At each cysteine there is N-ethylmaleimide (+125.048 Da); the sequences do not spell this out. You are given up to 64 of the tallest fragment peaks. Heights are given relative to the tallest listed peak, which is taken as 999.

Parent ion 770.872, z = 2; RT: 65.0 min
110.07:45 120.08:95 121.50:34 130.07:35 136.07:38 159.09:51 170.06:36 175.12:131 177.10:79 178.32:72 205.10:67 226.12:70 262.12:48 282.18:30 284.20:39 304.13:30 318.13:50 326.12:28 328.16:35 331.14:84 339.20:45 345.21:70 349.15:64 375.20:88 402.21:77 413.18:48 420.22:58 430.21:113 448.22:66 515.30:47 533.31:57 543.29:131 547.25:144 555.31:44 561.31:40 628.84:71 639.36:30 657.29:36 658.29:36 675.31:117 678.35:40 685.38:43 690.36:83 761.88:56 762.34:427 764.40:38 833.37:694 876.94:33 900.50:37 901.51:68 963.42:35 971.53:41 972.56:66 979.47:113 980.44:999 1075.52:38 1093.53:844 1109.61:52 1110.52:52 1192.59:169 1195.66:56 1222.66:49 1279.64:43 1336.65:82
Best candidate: GFGSVLFASQGDAER, probability 99%
Modified residues: none; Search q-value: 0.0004; Observed mass: 1539.729 Da
Assignments:
- y1, 175.12
- y3, 375.20
- y5, 547.25
- y6, 675.31
- y7, 762.34
- y8, 833.37
- y9, 980.44
- y10, 1093.53
- y11, 1192.59
- y12, 1279.64
- y13, 1336.65
- b2, 205.10
- b3, 262.12
- b4, 349.15
- b5, 448.22
- b6, 561.31
- y6-H2O, 657.29
- y9-NH3, 963.42
- y10-H2O, 1075.52
- b4-H2O, 331.14
- b5-H2O, 430.21
- b6-H2O, 543.29
- b7-H2O, 690.36
- a2, 177.10
- a5, 420.22
- a6, 533.31
- p-H2O 2+, 761.88
- immonium F, 120.08

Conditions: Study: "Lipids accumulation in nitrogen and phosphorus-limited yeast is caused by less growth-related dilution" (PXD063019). Species in the dataset: Yarrowia lipolytica and Rhodotorula toruloides. Conditions of this sample: strain: IFO0880; material: cells; method: label-free data-dependent acquisition, Orbitrap Fusion Lumos. The protein sample was treated with trypsin for digestion. Fragmented by HCD.